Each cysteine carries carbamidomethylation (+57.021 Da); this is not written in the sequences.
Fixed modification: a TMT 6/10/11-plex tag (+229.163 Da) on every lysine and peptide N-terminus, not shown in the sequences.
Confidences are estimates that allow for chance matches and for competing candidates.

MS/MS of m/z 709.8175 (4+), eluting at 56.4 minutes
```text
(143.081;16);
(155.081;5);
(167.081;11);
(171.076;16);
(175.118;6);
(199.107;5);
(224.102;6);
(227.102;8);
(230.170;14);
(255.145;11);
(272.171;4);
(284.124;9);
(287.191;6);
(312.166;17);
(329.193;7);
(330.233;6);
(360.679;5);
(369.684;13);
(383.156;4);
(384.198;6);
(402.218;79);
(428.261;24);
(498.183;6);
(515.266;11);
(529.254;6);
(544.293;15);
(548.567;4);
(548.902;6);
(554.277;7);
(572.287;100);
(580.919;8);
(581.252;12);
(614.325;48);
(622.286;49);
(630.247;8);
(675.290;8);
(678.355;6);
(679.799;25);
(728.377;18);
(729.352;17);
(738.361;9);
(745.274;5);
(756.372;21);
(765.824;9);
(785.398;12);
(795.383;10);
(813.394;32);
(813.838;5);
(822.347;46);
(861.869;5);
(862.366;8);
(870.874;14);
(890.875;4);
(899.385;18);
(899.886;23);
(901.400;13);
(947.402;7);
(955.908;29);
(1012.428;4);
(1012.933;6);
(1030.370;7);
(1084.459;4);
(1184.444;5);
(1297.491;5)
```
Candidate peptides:
1. GDP[+15.9949]GPSGP[+15.9949]P[+15.9949]GPP[+15.9949]GDDGERGDDGEVGPR | 0.90
Calculated monoisotopic mass: 2835.2382 Da
Precursor error: +0.9 ppm
Measured neutral mass: 2835.241 Da
Order not fixed by the main ion series: G13-D14, G16-E17, G19-D20, G22-E23
Peak assignments: 143.081 [int(P[+15.9949]G-28)], 155.081 [int(GP)], 171.076 [int(P[+15.9949]G)], 175.118 [y1], 199.107 [int(P[+15.9949]P[+15.9949]-28)], 227.102 [int(P[+15.9949]P[+15.9949])], 230.170 [intact tag], 255.145 [y2-17], 272.171 [y2], 284.124 [int(GP[+15.9949]P[+15.9949])], 287.191 [b1], 312.166 [y3-17], 329.193 [y3], 383.156 [int(DP[+15.9949]GP)], 402.218 [b2], 428.261 [y4], 498.183 [int(PP[+15.9949]GDD)], 515.266 [b3], 529.254 [y10(2+)], 544.293 [a4], 548.567 [y16(3+)], 548.902 [y16(3+) isotope], 554.277 [b4-18], 572.287 [b4], 580.919 [y17(3+)], 581.252 [y24(4+)], 614.325 [y6], 622.286 [y12(2+)], 675.290 [y20(3+)], 679.799 [y13(2+)], 728.377 [a6], 729.352 [y7], 738.361 [b6-18], 756.372 [b6], 765.824 [y15(2+)], 785.398 [a7], 795.383 [b7-18], 813.394 [b7], 813.838 [y16-17(2+)], 822.347 [y16(2+)], 861.869 [y17-18(2+)], 862.366 [y17-17(2+)], 870.874 [y17(2+)], 890.875 [y18-17(2+)], 899.385 [y18(2+)], 899.886 [y18(2+) isotope], 901.400 [y9], 947.402 [y19-17(2+)], 955.908 [y19(2+)], 1012.428 [y20(2+)], 1012.933 [y20(2+) isotope], 1084.459 [y22(2+)]

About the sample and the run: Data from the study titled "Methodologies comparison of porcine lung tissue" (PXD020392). Species of origin: Sus scrofa domesticus. Recorded for this sample: material: lung tissue; tmt mix: control and hydrogen sulfide inhalation lung samples; fraction: fraction 4. Proteins were cut into peptides with trypsin. Spectra were recorded on Orbitrap Fusion Lumos using HCD fragmentation.